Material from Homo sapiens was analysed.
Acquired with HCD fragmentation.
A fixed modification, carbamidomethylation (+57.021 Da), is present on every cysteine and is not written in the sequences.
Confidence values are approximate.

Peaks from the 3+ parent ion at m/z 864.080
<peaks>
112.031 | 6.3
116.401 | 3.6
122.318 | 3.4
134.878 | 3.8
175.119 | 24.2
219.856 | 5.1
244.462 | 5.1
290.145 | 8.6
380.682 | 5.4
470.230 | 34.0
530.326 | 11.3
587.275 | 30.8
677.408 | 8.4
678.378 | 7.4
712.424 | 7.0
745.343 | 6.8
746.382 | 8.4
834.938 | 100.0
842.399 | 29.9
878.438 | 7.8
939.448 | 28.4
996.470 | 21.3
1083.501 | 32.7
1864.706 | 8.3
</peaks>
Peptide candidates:
1. KNVMSAFGLTDDQVSGPPSAPAEDR isolated at M+1 (confidence 0.90)
Modified residues: none
Molecular formula: C109H173N31O40S
Calculated mass: 2588.2177 Da
Explained intensity: 53%
Bonds covered: 8 of 24
Measured neutral mass: 2589.218 Da (M+1 peak)
Matched peaks:
175.119,y1
290.145,y2
470.230,y9²⁺
587.275,y5
745.343,y7
842.399,y8
939.448,y9
996.470,y10
1083.501,y11